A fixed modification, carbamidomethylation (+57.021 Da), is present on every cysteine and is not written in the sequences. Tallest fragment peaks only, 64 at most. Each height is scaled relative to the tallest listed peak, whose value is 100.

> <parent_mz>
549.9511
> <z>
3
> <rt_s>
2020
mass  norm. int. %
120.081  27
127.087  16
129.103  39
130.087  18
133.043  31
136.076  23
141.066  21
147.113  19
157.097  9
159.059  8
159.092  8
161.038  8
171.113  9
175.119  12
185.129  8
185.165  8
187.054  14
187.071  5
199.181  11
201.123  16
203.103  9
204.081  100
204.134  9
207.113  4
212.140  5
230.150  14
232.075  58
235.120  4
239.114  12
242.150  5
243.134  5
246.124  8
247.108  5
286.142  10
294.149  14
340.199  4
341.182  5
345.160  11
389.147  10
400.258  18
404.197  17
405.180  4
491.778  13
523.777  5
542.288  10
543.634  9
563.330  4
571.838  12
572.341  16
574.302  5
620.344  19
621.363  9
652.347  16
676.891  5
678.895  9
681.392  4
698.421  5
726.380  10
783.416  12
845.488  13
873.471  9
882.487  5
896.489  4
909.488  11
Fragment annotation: y1 at 147.11, y2 at 294.15, y7 at 909.49, y8^2 at 523.78, y9^2 at 574.30, y11^2 at 652.35, b2 at 232.08, b3 at 345.16, y1-H2O at 129.10, y1-NH3 at 130.09, y2-CH4SO at 230.15, y3-H2O at 404.20, y3-NH3 at 405.18, y6-CH4SO at 698.42, y7-CH4SO at 845.49, y8-CH4SO^2 at 491.78, y11-CH4SO^2 at 620.34, a1 at 133.04, a2 at 204.08, AIG internal at 242.15, immonium F at 120.08
Ranked matches:
  CAIGVTHFQLVQM(ox)K (0.99)
Modified residues: oxidation on M13; Chemical formula: C72H118N20O20S2; Theoretical neutral mass: 1646.8273 Da; Precursor mass error: +2.5 ppm; Matched intensity: 52%; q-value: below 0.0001; Taxon: Mus musculus; Residues whose order the peaks leave open: C1-A2, G4-V5, F8-Q12

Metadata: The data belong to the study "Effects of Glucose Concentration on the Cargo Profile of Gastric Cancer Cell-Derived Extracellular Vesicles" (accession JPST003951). In terms of species, the sample is from Mus musculus. Digestion: trypsin. Instrument for these spectra: Q Exactive.